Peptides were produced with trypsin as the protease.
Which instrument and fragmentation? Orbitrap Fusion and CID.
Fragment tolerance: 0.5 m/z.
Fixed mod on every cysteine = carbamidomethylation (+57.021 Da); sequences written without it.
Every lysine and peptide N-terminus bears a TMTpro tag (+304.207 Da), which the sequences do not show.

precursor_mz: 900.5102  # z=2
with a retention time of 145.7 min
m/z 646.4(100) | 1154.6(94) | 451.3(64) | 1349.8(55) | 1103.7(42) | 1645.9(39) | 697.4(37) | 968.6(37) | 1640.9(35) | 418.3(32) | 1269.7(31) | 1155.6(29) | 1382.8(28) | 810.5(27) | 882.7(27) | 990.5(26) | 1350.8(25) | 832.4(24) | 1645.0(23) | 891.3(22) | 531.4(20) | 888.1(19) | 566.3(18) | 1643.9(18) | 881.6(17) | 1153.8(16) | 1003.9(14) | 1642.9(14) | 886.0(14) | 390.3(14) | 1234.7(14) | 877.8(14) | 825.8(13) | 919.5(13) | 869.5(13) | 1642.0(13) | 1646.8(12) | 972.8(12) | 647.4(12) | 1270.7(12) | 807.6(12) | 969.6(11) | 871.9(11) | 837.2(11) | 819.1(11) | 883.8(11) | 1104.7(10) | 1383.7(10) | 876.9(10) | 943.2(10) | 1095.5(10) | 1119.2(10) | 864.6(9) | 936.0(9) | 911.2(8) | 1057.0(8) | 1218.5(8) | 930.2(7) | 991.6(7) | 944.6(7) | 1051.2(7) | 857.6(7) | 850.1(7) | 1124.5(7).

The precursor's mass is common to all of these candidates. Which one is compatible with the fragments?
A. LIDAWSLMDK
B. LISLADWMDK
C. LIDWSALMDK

Answer: C
Looking at matched b and y ions, we get 14 for A, 11 for B and 18 for C.

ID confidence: 99%
Interpreted peaks: b3 = 646.4 | y7 = 1154.6 | y1 = 451.3 | b9 = 1349.8 | b7 = 1103.7 | y3 = 697.4 | y6 = 968.6 | b1 = 418.3 | y8 = 1269.7 | y7 iso1 = 1155.6 | y9 = 1382.8 | y4 = 810.5 | b6 = 990.5 | b9 iso1 = 1350.8 | b4 = 832.4 | b2 = 531.4 | y2 = 566.3 | y5 = 881.6 | a1 = 390.3 | b8 = 1234.7 | b5 = 919.5 | b3 iso1 = 647.4 | y8 iso1 = 1270.7 | y6 iso1 = 969.6 | b7 iso1 = 1104.7 | y9 iso1 = 1383.7 | b6 iso1 = 991.6